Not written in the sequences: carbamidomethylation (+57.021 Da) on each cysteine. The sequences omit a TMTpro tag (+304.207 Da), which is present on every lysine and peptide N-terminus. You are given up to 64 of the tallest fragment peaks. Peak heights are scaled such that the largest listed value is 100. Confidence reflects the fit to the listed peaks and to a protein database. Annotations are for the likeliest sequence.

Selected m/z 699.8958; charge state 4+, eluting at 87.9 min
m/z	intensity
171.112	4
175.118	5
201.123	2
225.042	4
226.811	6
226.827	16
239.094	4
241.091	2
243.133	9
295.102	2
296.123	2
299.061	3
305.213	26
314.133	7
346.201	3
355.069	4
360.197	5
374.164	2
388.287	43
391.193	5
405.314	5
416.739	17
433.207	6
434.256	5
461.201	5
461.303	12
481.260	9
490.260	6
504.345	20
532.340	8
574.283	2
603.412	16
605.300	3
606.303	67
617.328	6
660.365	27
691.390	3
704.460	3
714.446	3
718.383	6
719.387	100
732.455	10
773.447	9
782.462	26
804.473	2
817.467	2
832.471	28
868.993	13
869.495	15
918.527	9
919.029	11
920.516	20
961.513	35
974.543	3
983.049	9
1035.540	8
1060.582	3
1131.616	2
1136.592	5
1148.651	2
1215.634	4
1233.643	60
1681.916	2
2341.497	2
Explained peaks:
int(VA): 171.112
y1+: 175.118
int(LE): 243.133
int(PTD-H2O): 296.123
whole tag: 305.213
int(PTD): 314.133
y3-NH3+: 374.164
y3+: 391.193
int(DFLG): 433.207
b1+: 434.256
int(PTDF): 461.201
y4+: 490.260
int(AK): 504.345
int(PTDFL): 574.283
int(VAK): 603.412
b3+: 606.303
y11++: 617.328
y6+: 660.365
a4+: 691.390
b4+: 719.387
int(EVAK): 732.455
y7+: 773.447
b9++: 782.462
a5+: 804.473
b5+: 832.471
y13++: 868.993
y13++ iso1: 869.495
y14++: 918.527
y14++ iso1: 919.029
y8+: 920.516
b6+: 961.513
y15-NH3++: 974.543
y15++: 983.049
y9+: 1035.540
b7+: 1060.582
b8+: 1131.616
y10+: 1136.592
y11-H2O+: 1215.634
y11+: 1233.643
Top candidate: EGDILEVAKPTDFLGIVSER, probability 0.99
Calculated monoisotopic mass: 2795.5566 Da | Precursor error: -0.9 ppm | Backbone bonds with an ion: 16 of 19 | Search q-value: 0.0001 | Species: Bdellovibrio bacteriovorus | Measured neutral mass: 2795.554 Da

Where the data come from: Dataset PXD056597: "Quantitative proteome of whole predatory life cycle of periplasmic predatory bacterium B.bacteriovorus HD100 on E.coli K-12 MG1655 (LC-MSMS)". Species: Bdellovibrio bacteriovorus HD100. Sample conditions: strain: HD100 and K-12 MG1655; material: cell pellet; genotype: wild type; medium: Ca/HEPES buffer. Proteins were proteolysed with trypsin. Instrument for these spectra: Orbitrap Fusion Lumos.